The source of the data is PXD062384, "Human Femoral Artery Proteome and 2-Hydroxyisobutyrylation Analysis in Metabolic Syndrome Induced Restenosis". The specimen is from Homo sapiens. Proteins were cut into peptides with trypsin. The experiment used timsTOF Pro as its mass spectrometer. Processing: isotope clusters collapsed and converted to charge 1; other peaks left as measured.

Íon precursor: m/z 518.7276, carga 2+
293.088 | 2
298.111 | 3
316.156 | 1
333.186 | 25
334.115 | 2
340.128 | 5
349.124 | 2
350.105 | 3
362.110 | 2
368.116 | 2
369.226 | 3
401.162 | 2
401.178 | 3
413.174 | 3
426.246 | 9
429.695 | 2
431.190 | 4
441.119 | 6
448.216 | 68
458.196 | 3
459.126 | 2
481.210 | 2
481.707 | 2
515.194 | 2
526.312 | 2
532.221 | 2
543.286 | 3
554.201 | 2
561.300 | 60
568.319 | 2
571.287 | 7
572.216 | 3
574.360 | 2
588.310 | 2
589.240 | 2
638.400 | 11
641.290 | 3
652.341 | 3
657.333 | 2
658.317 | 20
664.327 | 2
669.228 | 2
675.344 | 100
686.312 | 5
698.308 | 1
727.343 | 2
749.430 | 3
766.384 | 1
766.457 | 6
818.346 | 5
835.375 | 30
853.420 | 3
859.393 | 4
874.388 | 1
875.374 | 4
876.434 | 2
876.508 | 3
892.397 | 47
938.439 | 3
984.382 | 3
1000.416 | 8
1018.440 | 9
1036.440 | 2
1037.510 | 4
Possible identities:
1. GSGC(cam)NLDSAR, probability 99%
PTMs: carbamidomethylation on C4
Calculated mass: 1035.4404 Da
Error: +0.3 ppm
Explained intensity: 72%
Bonds covered: 6 of 9
Neutral mass: 1035.441 Da
Peptide ends: one end was not made by the enzyme
Ion assignments:
y6: 675.344
y4: 448.216
y5: 561.300
y8: 892.397
y7: 835.375
y3: 333.186
y6-NH3: 658.317
y7-NH3: 818.346
y8-NH3: 875.374
y4-NH3: 431.190
b6-NH3: 572.216
y5-H2O: 543.286
b5-NH3: 459.126
y9-NH3++: 481.707
y6-H2O: 657.333
b4: 362.110
b6: 589.240
y9-H2O++: 481.210
y8-H2O: 874.388